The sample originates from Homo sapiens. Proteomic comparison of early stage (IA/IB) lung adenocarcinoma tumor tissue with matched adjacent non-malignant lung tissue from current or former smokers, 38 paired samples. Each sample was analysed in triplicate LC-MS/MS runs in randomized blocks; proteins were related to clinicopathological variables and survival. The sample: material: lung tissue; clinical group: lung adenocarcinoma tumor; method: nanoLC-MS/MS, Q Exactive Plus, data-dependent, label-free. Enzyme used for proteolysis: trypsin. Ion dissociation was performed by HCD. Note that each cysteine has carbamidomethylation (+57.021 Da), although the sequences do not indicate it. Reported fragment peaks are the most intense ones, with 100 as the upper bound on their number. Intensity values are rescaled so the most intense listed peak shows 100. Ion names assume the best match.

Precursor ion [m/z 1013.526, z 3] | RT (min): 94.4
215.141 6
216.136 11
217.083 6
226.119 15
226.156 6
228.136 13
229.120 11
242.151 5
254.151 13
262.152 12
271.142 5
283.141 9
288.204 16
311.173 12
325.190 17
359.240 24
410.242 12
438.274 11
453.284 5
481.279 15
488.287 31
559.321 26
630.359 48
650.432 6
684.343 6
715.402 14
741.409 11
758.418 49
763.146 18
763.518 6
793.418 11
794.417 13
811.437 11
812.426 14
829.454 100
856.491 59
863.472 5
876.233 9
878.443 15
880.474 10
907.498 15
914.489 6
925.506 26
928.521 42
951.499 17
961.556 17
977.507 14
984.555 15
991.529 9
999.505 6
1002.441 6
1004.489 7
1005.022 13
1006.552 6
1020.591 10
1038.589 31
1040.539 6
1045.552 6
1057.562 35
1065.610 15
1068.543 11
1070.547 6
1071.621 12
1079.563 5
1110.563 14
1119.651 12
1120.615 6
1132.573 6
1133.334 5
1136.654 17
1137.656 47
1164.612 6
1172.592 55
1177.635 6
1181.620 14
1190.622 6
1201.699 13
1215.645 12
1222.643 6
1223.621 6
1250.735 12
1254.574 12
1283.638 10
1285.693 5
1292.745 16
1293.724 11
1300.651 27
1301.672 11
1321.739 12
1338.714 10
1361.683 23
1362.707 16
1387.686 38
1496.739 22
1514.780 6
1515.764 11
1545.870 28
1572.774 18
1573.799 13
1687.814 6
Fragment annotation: 288.204 -> y2 +LR, 359.240 -> y3 +A, 488.287 -> y4 +E, 559.321 -> y5 +A, 630.359 -> y6 +A, 758.418 -> y7 +Q, 829.454 -> y8 +A, 928.521 -> y9 +V, 1057.562 -> y10 +E, 1172.592 -> y11 +D, 1300.651 -> y12 +Q, 1387.686 -> y13 +S, 1515.764 -> y14 +Q, 1572.774 -> y15 +G, 1687.814 -> y16 +D, 228.136 -> b2 +IN, 812.426 -> b8, 925.506 -> b9 +L, 1038.589 -> b10 +L, 1137.656 -> b11 +V, 1250.735 -> b12 +L, 811.437 -> y8-H2O, 1040.539 -> y10-NH3, 1283.638 -> y12-NH3, 311.173 -> b3-H2O, 794.417 -> b8-H2O, 907.498 -> b9-H2O, 1020.591 -> b10-H2O, 1119.651 -> b11-H2O, 1120.615 -> b11-NH3, 215.141 -> internal LT, 217.083 -> internal TD, 229.120 -> internal Q(+0.98)V, 271.142 -> internal AQA
Candidate sequences:
1. INTGTPQ(+0.98)VLLVLTDGQSQDEVAQAAEALR (0.90)
2. IN(+0.98)TGTPQVLLVLTDGQSQDEVAQAAEALR (0.05)
Positional isomers that this scan does not fully resolve.
Modified residues: deamidation on Q7; Chemical formula: C129H216N36O48; Matched intensity: 51%; Bond coverage: 21 of 28; Species: Homo sapiens; Measured neutral mass: 3037.556 Da; Order not fixed by the main ion series: I1-N2, T3-V8, L28-R29